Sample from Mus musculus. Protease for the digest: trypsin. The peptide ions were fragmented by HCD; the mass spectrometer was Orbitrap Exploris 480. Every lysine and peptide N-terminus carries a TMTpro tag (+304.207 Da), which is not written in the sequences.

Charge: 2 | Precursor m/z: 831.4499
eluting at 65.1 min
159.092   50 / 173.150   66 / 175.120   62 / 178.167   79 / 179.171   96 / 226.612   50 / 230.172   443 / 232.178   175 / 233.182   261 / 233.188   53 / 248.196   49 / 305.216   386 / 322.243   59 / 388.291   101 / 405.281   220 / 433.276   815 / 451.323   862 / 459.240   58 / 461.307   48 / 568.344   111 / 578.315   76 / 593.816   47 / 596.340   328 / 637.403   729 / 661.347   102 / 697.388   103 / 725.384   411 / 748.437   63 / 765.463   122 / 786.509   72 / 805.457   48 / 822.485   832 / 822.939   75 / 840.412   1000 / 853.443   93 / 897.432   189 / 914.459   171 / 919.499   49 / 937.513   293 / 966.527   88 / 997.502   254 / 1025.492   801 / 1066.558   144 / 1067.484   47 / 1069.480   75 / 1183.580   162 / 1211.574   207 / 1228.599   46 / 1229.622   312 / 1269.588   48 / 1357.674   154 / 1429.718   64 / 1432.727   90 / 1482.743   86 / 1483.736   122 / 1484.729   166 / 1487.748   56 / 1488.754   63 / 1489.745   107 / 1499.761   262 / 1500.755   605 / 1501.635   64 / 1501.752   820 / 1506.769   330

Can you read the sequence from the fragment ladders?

The precursor's neutral mass is 1660.885 Da, given m/z 831.4499 and charge 2+.

Take water plus a proton (19.018) as the start and read the y series from the C-terminus:
y1 451.323: +432.305 = K(+304.21)
y2 637.403: +186.080 = W
y3 765.463: +128.060 = Q
y4 822.485: +57.022 = G
y5 937.513: +115.028 = D
y6 1066.558: +129.045 = E
y7 1229.622: +163.064 = Y
Beyond the last y ion, up to the whole peptide (MH+): 432.27 = Q with the terminal +304.21

Series: b; read from: N-terminus; start: a proton (1.007):
b1 433.276: +432.269 = Q with the terminal +304.21
b2 596.340: +163.064 = Y
b3 725.384: +129.044 = E
b4 840.412: +115.028 = D
b5 897.432: +57.020 = G
b6 1025.492: +128.060 = Q
b7 1211.574: +186.082 = W
From the last b ion to the whole peptide (MH+ - H2O): 432.31 = K(+304.21)

The peptide in the match is QYEDGQWK, at 1660.871 Da by calculation.

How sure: 99%
Peak labels:
* 159.092 = imm(W)
* 305.216 = intact tag
* 405.281 = a1
* 433.276 = b1
* 451.323 = y1
* 568.344 = a2
* 596.340 = b2
* 637.403 = y2
* 697.388 = a3
* 725.384 = b3
* 748.437 = y3-NH3
* 765.463 = y3
* 805.457 = y4-NH3
* 822.485 = y4
* 822.939 = p-NH3++
* 840.412 = b4
* 897.432 = b5
* 919.499 = y5-H2O
* 937.513 = y5
* 997.502 = a6
* 1025.492 = b6
* 1066.558 = y6
* 1183.580 = a7
* 1211.574 = b7
* 1229.622 = y7